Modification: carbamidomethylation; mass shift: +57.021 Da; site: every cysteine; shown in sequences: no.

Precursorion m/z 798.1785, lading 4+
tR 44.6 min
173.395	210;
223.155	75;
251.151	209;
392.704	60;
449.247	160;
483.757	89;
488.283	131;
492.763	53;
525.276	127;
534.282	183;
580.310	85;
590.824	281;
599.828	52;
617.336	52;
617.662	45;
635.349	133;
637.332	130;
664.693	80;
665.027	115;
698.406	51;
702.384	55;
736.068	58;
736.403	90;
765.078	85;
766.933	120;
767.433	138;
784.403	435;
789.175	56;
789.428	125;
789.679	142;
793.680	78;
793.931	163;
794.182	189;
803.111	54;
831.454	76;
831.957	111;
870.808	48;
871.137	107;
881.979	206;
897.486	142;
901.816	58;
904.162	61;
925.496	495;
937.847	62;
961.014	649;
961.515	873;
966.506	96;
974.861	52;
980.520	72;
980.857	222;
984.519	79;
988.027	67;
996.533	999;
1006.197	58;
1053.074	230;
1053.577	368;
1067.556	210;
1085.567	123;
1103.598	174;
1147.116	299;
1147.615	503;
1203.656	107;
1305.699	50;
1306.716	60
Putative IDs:
1) HLETVGFISTLAASTEHLVVERPVDIAER - 0.99
Modified residues: none
Precursor mass error: +0.6 ppm
Matched intensity: 90%
Bond coverage: 17 of 28
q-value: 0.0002
Protein: Hydrolase (FEAC_13250, A0A0D8FVL9)
Location: 68-96
Assigned peaks: a2 (223.155), b2 (251.151), b7++ (392.704), b8++ (449.247), b9-H2O++ (483.757), y4 (488.283), b9++ (492.763), b10-H2O++ (534.282), b5 (580.310), b11-H2O++ (590.824), b11++ (599.828), y16+++ (617.336), b12++ (635.349), b6 (637.332), y18+++ (664.693), y18+++ 13C (665.027), y12++ (698.406), y6 (702.384), y20+++ (736.068), y20+++ 13C (736.403), y21+++ (765.078), y13++ (766.933), y13++ 13C (767.433), b7 (784.403), precursor-H2O++++ (793.680), precursor-NH3++++ (793.931), precursor-NH3++++ 13C (794.182), y14++ (831.454), y14++ 13C (831.957), y24+++ (870.808), y24+++ 13C (871.137), y15++ (881.979), b8 (897.486), y16++ (925.496), y17++ (961.014), y17++ 13C (961.515), b9-H2O (966.506), y27+++ (980.520), y27+++ 13C (980.857), b9 (984.519), y18-NH3++ (988.027), y18++ (996.533), y19++ (1053.074), b20++ (1053.577), b10-H2O (1067.556), b10 (1085.567), y20++ (1103.598), y21++ (1147.116), y21++ 13C (1147.615), y22++ (1203.656), y24++ (1305.699)

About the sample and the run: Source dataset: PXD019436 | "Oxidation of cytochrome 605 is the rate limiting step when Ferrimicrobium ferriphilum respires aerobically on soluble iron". The biological source of the sample is Ferrimicrobium acidiphilum DSM 19497. Sample details: run type: fraction series; strain: DSM 19497; material: cells; fraction: basic reverse phase fraction 03. The protease here was trypsin. For these measurements the instrument was Orbitrap Fusion and fragmentation was done by HCD.